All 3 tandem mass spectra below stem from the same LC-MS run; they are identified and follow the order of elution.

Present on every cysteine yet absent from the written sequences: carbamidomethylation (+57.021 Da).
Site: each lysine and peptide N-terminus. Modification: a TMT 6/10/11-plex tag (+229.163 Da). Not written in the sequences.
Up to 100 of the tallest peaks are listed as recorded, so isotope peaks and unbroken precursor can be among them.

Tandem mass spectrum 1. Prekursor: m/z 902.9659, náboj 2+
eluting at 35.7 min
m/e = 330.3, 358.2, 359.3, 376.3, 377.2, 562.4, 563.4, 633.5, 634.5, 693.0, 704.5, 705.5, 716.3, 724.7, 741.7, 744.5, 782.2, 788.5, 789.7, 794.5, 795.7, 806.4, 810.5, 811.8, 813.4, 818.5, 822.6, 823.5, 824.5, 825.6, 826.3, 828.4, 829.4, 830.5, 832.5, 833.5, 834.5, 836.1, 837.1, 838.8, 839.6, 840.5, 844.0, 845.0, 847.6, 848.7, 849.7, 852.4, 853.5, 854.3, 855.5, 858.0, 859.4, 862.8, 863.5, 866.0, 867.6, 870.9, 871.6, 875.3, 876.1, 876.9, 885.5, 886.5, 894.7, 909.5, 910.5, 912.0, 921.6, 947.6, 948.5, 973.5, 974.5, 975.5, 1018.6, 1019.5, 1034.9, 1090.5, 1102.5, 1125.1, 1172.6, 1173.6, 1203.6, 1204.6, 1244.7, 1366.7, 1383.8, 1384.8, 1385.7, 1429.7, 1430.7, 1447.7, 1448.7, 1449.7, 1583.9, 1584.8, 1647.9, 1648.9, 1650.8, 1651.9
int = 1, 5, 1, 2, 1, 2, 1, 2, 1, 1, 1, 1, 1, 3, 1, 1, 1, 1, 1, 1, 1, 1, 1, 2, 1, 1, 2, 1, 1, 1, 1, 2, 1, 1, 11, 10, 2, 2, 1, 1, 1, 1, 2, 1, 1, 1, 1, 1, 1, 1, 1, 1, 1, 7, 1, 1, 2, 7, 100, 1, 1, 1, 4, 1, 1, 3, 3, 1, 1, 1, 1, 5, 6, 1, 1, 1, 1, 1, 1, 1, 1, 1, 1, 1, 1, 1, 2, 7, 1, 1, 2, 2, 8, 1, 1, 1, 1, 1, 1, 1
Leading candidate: QPM[+15.9949]NAADGAAAGEK (0.90)
Elemental formula: C69[13C]8H127N19[15N]2O26S
Mass error: -1.0 ppm
Protein match: Amino acid transporter heavy chain SLC3A2 (Slc3a2, P10852)
Neutral mass: 1803.917 Da
Peak identities: 358.2 -> b1, 562.4 -> y3, 563.4 -> y3 isotope, 832.5 -> y7, 973.5 -> b7, 1430.7 -> y13-NH3, 1447.7 -> y13

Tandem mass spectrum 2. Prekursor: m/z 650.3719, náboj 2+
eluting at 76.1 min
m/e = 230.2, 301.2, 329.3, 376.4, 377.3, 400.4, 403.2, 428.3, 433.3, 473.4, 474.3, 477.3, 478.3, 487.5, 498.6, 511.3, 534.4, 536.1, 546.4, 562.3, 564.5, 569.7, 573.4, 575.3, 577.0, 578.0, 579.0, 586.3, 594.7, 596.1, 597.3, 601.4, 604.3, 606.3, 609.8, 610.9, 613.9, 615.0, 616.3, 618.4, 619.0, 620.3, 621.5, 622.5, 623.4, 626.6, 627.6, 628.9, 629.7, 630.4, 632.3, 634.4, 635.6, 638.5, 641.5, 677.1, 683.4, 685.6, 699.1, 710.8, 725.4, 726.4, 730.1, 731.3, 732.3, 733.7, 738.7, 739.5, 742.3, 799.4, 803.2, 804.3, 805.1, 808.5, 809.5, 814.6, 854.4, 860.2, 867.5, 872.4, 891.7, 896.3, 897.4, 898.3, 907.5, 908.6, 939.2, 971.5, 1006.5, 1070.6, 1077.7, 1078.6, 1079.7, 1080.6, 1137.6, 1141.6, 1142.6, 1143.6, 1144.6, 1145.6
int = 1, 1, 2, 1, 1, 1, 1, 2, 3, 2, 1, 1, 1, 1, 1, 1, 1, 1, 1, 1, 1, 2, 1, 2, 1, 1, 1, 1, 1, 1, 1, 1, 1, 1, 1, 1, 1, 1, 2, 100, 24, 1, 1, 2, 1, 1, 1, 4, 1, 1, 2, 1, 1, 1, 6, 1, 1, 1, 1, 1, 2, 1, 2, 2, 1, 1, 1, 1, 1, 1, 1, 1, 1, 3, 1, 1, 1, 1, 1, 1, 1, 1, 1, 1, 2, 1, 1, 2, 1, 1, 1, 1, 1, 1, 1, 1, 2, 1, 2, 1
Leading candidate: VVM[+15.9949]YEGK (0.90)
Elemental formula: C53[13C]8H100N10[15N]2O16S
Mass error: -1.4 ppm
Protein match: Thrombospondin-1 (Thbs1, P35441)
Neutral mass: 1298.729 Da
Peak identities: 329.3 -> b1, 433.3 -> y2, 641.5 -> precursor-H2O(2+), 907.5 -> b6-NH3, 908.6 -> b6-NH3 isotope, 971.5 -> y6

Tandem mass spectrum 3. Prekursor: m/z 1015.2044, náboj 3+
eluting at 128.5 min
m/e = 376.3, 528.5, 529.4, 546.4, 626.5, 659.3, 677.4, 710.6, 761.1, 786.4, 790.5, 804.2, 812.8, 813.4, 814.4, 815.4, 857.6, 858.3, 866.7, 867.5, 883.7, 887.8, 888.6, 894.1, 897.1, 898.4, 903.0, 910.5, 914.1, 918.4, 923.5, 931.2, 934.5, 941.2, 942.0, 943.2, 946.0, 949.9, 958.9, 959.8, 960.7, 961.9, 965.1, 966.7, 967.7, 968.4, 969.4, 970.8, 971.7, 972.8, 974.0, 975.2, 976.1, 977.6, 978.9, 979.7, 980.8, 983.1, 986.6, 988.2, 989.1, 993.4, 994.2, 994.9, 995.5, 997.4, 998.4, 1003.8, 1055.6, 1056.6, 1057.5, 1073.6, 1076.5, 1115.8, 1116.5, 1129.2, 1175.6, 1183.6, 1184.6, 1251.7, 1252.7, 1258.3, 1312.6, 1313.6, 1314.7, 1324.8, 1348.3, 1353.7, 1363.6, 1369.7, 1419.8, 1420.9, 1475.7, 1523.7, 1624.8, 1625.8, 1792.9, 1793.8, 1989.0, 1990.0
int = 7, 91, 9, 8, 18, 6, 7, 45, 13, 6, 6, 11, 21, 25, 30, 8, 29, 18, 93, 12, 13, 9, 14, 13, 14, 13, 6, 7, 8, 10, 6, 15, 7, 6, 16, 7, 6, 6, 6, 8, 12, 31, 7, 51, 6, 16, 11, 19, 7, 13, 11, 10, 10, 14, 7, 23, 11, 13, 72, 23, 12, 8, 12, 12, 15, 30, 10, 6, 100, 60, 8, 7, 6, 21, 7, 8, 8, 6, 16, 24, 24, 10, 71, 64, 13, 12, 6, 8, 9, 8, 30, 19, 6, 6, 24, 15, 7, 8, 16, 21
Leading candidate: TPTPSTPGDTQPNTPAPVPPAEDGIK (0.99)
Elemental formula: C128[13C]8H217N31[15N]2O45
Mass error: -0.1 ppm
Protein match: Chromodomain-helicase-DNA-binding protein 4 (Chd4, Q6PDQ2)
Neutral mass: 3042.591 Da
Peak identities: 376.3 -> y1, 528.5 -> y8(2+), 546.4 -> y3, 626.5 -> y10(2+) or b4, 710.6 -> y12(2+), 761.1 -> y13(2+), 786.4 -> a6, 790.5 -> y5, 812.8 -> b14(2+), 814.4 -> b6, 815.4 -> b6 isotope, 857.6 -> y15-H2O(2+), 866.7 -> y15(2+), 897.1 -> b16(2+), 946.0 -> b17(2+), 968.4 -> b8, 969.4 -> b8 isotope, 995.5 -> b18(2+), 1055.6 -> y8, 1056.6 -> y8 isotope, 1115.8 -> y20(2+), 1184.6 -> b10, 1251.7 -> y10, 1258.3 -> y23(2+), 1312.6 -> b11, 1313.6 -> b11 isotope, 1348.3 -> y25-H2O(2+), 1419.8 -> y12, 1420.9 -> y12 isotope, 1523.7 -> b13, 1624.8 -> b14, 1625.8 -> b14 isotope, 1792.9 -> b16, 1793.8 -> b16 isotope, 1989.0 -> b18, 1990.0 -> b18 isotope

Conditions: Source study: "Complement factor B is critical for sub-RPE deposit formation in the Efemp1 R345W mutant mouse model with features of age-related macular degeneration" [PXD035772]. Taxon: Mus musculus. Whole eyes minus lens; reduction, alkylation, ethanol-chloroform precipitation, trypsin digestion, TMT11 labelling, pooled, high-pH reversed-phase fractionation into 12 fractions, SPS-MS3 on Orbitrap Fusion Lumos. Peptides were produced with trypsin as the protease. Instrument and fragmentation method: Orbitrap Fusion Lumos, CID. Fragments were measured at unit resolution, so match them within 0.5 m/z.